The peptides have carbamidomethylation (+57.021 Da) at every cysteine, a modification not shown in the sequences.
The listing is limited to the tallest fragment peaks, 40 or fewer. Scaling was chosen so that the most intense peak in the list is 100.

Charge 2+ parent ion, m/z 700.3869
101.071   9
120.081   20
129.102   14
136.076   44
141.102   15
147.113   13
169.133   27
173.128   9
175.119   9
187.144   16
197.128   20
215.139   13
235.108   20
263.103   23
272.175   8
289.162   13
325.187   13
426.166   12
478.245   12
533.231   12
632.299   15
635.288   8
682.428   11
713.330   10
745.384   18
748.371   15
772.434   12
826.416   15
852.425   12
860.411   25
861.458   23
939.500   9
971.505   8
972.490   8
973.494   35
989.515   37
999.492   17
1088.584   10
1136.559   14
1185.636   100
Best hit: LTPVQLLEETEK (prob. 99%)
Modified residues: none | Calculated mass: 1398.7606 Da | Share of listed intensity explained: 43% | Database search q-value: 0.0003 | Neutral mass: 1398.759 Da | Residues the ladder does not order: L1-T2, E8-E11
Assigned peaks: 147.113 -> y1 +K, 635.288 -> y5, 748.371 -> y6 +L, 861.458 -> y7 +L, 989.515 -> y8 +Q, 1088.584 -> y9 +V, 1185.636 -> y10 +P, 215.139 -> b2 +LT, 129.102 -> y1-H2O, 971.505 -> y8-H2O, 972.490 -> y8-NH3, 197.128 -> b2-H2O, 187.144 -> a2, 325.187 -> int(PVQ), 101.071 -> Imm-Q

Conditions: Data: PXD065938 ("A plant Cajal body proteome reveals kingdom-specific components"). Organism(s): Nicotiana benthamiana. The sample: material: leaf nuclear fractions and isolated Cajal bodies; extract: fluorescence-activated sorted nuclei and particles, crosslink reversed; method: label-free, Orbitrap Exploris 480, top20 HCD; pooled peak list. The peptides come from proteins digested with trypsin. The peak lists were processed by MaxQuant, which moves fragments of known charge to their 1+ m/z.